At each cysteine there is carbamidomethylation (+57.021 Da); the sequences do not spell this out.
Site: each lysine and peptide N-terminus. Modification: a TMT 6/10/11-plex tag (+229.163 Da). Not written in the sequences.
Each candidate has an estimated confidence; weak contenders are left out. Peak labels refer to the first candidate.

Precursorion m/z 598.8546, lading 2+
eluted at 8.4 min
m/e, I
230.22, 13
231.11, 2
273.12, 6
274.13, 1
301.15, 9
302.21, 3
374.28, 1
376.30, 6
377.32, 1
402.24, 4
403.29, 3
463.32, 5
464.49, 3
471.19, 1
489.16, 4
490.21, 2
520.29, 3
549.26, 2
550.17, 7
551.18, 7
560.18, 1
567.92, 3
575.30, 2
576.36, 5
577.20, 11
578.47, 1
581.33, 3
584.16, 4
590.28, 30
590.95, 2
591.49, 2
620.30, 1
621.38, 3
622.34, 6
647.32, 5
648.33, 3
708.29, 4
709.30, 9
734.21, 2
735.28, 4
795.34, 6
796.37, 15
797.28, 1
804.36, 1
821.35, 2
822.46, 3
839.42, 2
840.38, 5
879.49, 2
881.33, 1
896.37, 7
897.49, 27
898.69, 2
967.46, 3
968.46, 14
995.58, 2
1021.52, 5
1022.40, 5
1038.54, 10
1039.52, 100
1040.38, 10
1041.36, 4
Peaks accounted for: 376.30 y1 +K; 463.32 y2 +S; 550.17 y3 +S; 621.38 y4 +A; 708.29 y5 +S; 795.34 y6 +S; 896.37 y7 +T; 301.15 b1 +A; 402.24 b2 +T; 489.16 b3 +S; 576.36 b4 +S; 647.32 b5 +A; 734.21 b6 +S; 821.35 b7 +S; 879.49 y7-NH3; 273.12 a1; 590.28 p-H2O++; 377.32 y1 M+1
Best candidate: ATSSASSK, very high
Chemical formula: C44[13C]8H91N11[15N]2O18 | Monoisotopic mass: 1195.6814 Da | Bonds covered: 7 of 7 | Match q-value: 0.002 | Species: Escherichia coli | Peptide ends: one end was not made by the enzyme | Stretches of unproven order: none

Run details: Sample source (organism): Escherichia coli. The study tests how a high-abundance recombinant protein (BSA) interferes with quantification of E. coli host cell proteins in TMT-multiplexed carrier-proteome experiments. It compares MS2 and MS3 (SPS with real-time search) acquisition methods and introduces an interference detection channel to flag co-isolation and co-fragmentation. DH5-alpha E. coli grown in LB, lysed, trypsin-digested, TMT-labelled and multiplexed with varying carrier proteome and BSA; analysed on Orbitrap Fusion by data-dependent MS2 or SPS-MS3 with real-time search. Sample details: strain: DH5-alpha; material: cell lysate digest; medium: LB broth. Protease used: trypsin. The peptide ions were fragmented by CID; the mass spectrometer was Orbitrap Fusion. Fragment masses are of low resolution, good to about 0.5 m/z.